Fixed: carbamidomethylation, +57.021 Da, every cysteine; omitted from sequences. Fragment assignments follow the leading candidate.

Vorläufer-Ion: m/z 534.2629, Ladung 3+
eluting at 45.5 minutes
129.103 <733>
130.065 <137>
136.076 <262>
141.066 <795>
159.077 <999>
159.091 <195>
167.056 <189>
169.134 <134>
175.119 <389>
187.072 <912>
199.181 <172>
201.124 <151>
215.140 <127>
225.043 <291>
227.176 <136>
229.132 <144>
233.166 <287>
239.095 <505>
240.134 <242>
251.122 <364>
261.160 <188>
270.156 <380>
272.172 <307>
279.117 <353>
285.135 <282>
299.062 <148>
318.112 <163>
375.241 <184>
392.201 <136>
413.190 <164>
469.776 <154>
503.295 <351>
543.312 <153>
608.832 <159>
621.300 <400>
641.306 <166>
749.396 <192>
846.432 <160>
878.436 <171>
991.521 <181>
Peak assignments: -
Call: unknown
Precursor neutral mass: 1599.767 Da

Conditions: This one is from Homo sapiens. Protein cleavage by trypsin. Setup: Q Exactive, HCD.